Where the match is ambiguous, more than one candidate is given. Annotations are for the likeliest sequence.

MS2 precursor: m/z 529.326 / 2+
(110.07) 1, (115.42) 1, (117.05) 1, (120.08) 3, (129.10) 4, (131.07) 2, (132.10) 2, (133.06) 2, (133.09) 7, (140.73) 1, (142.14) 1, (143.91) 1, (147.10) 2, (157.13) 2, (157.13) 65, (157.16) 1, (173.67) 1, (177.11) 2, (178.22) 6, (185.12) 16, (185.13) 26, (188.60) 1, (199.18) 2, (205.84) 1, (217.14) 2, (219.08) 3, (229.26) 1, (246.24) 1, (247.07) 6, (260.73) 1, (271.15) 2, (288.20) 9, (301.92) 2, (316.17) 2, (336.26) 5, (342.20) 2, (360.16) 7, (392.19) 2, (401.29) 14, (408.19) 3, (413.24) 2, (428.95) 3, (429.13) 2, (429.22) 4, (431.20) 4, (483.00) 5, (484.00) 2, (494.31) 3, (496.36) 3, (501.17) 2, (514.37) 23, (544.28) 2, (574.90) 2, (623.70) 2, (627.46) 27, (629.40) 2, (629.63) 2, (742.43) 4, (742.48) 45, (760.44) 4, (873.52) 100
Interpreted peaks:
- y1, 132.10
- a2, 157.13
- b2, 185.13
- int. MD-CO, 219.08
- int. MD, 247.07
- y2, 288.20
- b3, 316.17
- int. DLL, 342.20
- int. IMD, 360.16
- y3, 401.29
- b4, 431.20
- y4-H2O, 496.36
- y4, 514.37
- b5, 544.28
- y5, 627.46
- y6, 742.48
- y7, 873.52
First choice: AIMDLLLRL
Confidence in the match: 65%
Also possible: ALMDLLLRL (confidence 35%)
Precursor neutral mass: 1056.637 Da

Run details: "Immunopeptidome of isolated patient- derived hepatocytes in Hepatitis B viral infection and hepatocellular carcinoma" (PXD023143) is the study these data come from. The sample analysed here came from Homo sapiens. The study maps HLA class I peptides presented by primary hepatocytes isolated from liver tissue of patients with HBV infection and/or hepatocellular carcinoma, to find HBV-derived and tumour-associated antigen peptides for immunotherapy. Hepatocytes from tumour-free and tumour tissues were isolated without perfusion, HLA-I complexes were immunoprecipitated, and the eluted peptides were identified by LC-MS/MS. Sample conditions: extract: HLA-I bound peptides (immunoprecipitation). No digest: the peptides were measured without adding a protease. MS/MS on Orbitrap Fusion Lumos, fragmentation by HCD.